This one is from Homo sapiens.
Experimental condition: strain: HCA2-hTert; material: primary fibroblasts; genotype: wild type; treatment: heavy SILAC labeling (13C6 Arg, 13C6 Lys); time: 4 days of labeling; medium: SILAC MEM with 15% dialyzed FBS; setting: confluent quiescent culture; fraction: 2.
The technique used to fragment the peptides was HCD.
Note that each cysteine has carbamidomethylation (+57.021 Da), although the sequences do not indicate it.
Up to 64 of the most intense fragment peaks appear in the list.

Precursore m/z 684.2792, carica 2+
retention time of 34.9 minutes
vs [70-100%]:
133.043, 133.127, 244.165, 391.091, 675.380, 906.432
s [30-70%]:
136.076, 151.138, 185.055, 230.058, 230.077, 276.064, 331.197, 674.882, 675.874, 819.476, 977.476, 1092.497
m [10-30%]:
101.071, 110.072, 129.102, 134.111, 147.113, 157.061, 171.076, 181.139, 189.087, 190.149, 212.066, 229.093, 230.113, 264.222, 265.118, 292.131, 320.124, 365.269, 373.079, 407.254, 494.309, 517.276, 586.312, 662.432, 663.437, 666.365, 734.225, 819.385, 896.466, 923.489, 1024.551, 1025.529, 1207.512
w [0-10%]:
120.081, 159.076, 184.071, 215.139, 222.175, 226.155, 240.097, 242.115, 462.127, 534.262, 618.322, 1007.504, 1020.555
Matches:
  CDDASSNTWSPK: 0.99
PTMs: only the fixed ones
Theoretical neutral mass: 1366.5459 Da
Matched intensity: 37%
Backbone bonds with an ion: 9 of 11
Source protein: Protein SEC13 homolog (SEC13, P55735)
Position in protein: 245-256
Taxon: Homo sapiens
Precursor neutral mass: 1366.544 Da
Residues the ladder does not order: S5-N7
Annotation: 129.102 y1-H2O+, 133.043 a1+, 147.113 y1+, 226.155 y2-H2O+, 244.165 y2+, 276.064 b2+, 331.197 y3+, 373.079 b3-H2O+, 391.091 b3+, 462.127 b4+, 517.276 y4+, 618.322 y5+, 906.432 y8+, 1092.497 y10+, 1207.512 y11+